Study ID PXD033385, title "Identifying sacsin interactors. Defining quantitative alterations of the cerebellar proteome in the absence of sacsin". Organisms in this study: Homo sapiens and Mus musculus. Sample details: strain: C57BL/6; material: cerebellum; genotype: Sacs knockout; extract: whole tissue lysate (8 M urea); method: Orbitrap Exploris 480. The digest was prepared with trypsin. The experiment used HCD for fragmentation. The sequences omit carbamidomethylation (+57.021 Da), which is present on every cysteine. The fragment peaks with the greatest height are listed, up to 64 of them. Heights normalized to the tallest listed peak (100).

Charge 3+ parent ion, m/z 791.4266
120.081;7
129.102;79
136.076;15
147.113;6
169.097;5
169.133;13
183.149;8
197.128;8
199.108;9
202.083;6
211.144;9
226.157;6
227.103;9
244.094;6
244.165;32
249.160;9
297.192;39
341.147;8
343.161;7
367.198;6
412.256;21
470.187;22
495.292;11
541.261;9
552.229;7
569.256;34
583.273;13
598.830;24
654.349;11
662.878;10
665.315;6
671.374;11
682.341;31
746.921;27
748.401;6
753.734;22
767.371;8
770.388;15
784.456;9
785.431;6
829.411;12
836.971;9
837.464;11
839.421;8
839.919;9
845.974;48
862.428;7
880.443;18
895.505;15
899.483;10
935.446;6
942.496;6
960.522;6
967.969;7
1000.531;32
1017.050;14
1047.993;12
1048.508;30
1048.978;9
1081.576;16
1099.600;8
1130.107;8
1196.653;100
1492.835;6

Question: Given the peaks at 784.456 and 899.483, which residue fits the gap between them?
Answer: Observed 115.027, residue mass 115.027, matched to aspartate (D).

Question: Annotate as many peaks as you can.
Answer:
- y1, 147.113
- y2, 244.165
- y4, 412.256
- y7, 671.374
- y8, 784.456
- y9, 899.483
- y10, 1000.531
- y11, 1099.600
- y12, 1196.653
- y12^2, 598.830
- y13^2, 662.878
- y15, 1492.835
- y15^2, 746.921
- y17^2, 845.974
- y18^2, 895.505
- y20^2, 1017.050
- y21^2, 1081.576
- y22^2, 1130.107
- y22^3, 753.734
- b2, 211.144
- b5, 583.273
- b6, 682.341
- b8, 880.443
- y1-18, 129.102
- y2-18, 226.157
- y3-18, 297.192
- y7-17, 654.349
- y17-18^2, 836.971
- y17-17^2, 837.464
- b6-17, 665.315
- b8-18, 862.428
- a2, 183.149
- prec-18^3, 785.431
- int PA, 169.097
- int VP-28, 169.133
- int VP, 197.128
- int PT, 199.108
- int PE, 227.103
- int EN, 244.094
- int PEN, 341.147
- int NEV, 343.161
- int PTPA, 367.198
- int PENE, 470.187
- int PTPAK, 495.292
- int PENEV, 569.256

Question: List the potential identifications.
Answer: IPENEVPTPAKPVTDLTSAPAPK [0.99]